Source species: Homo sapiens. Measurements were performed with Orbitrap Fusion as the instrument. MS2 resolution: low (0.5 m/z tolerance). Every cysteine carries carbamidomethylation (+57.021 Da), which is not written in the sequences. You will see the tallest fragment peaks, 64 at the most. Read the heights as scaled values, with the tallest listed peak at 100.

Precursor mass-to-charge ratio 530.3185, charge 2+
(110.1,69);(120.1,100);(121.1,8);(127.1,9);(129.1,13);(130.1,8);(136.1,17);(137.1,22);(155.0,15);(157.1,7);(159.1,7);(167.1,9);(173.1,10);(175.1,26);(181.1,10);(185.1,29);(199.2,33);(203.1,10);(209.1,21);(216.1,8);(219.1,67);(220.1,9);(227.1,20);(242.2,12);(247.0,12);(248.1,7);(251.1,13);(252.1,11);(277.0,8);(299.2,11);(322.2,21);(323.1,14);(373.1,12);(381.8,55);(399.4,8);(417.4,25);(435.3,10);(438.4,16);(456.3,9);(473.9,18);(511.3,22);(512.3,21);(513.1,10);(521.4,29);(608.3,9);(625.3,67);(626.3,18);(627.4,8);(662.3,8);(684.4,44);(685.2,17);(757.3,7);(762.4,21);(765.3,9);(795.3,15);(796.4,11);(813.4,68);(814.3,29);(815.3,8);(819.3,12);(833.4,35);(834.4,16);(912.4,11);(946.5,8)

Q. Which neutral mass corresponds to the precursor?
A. Multiplying (m/z − 1.00728) by 2 gives a neutral mass of 1058.622 Da.

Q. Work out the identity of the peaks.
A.
y1+: 185.1
y2+: 242.2
y5+: 511.3
y6+: 625.3
y7+: 762.4
y7++: 381.8
y8+: 833.4
y9+: 946.5
y9++: 473.9
b2+: 227.1
b4+: 435.3
b9++: 438.4
y1-H2O+: 167.1
y6-NH3+: 608.3
b2-H2O+: 209.1
a2+: 199.2
y8++ or b4-H2O+: 417.4
prec-H2O++: 521.4
H immonium: 110.1
y6+ 13C: 626.3
y8+ 13C: 834.4

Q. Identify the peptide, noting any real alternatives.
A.
1. ILAHNGLVGR(+10), probability 0.99

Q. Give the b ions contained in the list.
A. b2, b4 and b9.

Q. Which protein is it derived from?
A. Insulin-like growth factor 2 mRNA-binding protein 2 (IGF2BP2, Q9Y6M1), residues 279 to 288.

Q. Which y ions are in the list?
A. y1, y2, y5, y6, y7, y8 and y9.

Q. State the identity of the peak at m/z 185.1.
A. That peak, m/z 185.1, is y1+: the last residue (R), charge 1+.